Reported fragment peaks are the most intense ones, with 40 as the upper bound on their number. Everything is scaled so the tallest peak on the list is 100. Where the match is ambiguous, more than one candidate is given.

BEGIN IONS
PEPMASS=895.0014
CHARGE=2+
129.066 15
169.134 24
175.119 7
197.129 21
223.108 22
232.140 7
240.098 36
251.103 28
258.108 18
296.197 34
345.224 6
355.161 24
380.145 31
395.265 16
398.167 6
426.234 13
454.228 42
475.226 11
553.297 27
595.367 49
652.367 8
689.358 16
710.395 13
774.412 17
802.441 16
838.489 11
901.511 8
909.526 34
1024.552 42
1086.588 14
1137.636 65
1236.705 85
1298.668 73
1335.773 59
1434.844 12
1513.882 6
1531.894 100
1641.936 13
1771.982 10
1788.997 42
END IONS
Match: [Acetyl]-SQPVVVIDAKDHLLGR - 99%
Modified residues: acetylation on the N-terminus
Calculated mass: 1787.9894 Da
Precursor error: -0.6 ppm
Matched intensity: 75%
From protein: Large ribosomal subunit protein uL13B (RPL16B, P26785)
Organism: Saccharomyces cerevisiae
Measured neutral mass: 1787.988 Da
Assigned peaks: y14+ at 1531.894, y11+ at 1236.705, y10+ at 1137.636, y12+ at 1335.773, y5+ at 595.367, precursor+ at 1788.997, y9+ at 1024.552, b4+ at 454.228, b2-H2O+ at 240.098, y8+ at 909.526, internal PVV at 296.197, b5+ at 553.297, internal PV-CO at 169.134, b3+ at 355.161, internal PV at 197.129, b2+ at 258.108, internal PVVV at 395.265, y15-H2O+ at 1641.936, a4+ at 426.234, y6+ at 710.395, y13+ at 1434.844, y7+ at 838.489, b6+ at 652.367, y2+ at 232.140, y1+ at 175.119, y3+ at 345.224, y14-H2O+ at 1513.882

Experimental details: Species listed for the study: Chlamydomonas reinhardtii and Saccharomyces cerevisiae. Recorded for this sample: material: cell lysate; medium: full medium with 2% glucose; extract: GFP-Trap co-immunoprecipitation, on-bead tryptic digest. Proteins were proteolysed with trypsin. Measurements were performed with Q Exactive HF as the instrument. The peak lists were processed by MaxQuant, which moves fragments of known charge to their 1+ m/z.